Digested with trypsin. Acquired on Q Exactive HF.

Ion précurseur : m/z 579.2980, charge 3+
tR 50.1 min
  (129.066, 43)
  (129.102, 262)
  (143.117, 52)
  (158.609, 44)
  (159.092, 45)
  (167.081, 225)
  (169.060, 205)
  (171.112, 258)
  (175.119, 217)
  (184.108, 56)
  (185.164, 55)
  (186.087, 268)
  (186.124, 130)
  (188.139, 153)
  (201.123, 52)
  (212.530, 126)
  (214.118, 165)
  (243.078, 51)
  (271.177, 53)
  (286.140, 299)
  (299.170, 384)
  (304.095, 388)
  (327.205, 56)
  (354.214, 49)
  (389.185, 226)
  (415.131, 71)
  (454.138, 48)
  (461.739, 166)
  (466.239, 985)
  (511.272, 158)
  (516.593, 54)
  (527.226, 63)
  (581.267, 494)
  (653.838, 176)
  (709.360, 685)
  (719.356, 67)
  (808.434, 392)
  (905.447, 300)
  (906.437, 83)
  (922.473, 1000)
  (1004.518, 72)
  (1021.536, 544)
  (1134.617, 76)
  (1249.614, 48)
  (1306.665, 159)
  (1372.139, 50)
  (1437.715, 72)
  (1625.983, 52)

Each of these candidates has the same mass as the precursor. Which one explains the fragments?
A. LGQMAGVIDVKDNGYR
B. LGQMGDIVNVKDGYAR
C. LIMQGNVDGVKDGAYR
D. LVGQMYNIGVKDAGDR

B

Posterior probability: 0.99
Assignments:
- y(8), 922.473
- y(4), 466.239
- y(6), 709.360
- y(9), 1021.536
- y(5), 581.267
- y(7), 808.434
- internal-MGD, 304.095
- b(3), 299.170
- y(8)-NH3, 905.447
- internal-GDI, 286.140
- internal-GQ, 186.087
- b(2), 171.112
- y(1), 175.119
- y(12)²⁺, 653.838
- y(8)²⁺, 461.739
- internal-VN, 214.118
- y(12), 1306.665
- y(9)²⁺, 511.272
- internal-VN-CO, 186.124
- y(10), 1134.617
- y(9)-NH3, 1004.518
- y(13), 1437.715
- y(13)²⁺, 719.356
- a(3), 271.177
- a(2), 143.117